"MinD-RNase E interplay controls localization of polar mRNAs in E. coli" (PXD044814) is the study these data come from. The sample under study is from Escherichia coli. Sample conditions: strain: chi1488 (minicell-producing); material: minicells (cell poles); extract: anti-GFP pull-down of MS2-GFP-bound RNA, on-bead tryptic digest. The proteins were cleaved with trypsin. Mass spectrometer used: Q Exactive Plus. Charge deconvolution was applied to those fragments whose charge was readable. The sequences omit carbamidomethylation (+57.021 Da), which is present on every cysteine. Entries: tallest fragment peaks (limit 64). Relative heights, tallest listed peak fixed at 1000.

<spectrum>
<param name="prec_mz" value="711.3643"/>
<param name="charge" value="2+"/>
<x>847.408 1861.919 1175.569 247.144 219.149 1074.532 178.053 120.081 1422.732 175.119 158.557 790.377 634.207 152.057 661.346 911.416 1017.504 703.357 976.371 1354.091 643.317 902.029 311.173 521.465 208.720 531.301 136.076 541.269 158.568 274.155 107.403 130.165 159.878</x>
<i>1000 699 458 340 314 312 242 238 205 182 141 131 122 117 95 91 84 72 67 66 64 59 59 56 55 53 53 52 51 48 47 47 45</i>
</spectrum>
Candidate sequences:
1. VFTGGIGENAAMVR: 0.99
Modifications: none
Formula: C61H100N18O19S
Calculated mass: 1420.7133 Da
Precursor mass error: +0.5 ppm
Bond coverage: 7 of 13
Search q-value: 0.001
Organism: Escherichia coli
Observed mass: 1420.714 Da
Stretches of unproven order: V1-F2, G4-I6, N9-A11, M12-V13
Fragment assignments: y1 +R = 175.119, y6 = 661.346, y7 +E = 790.377, y8 +G = 847.408, y11 +GGI = 1074.532, y12 +T = 1175.569, b2 +VF = 247.144, b11 = 1017.504, a2 = 219.149, imm F = 120.081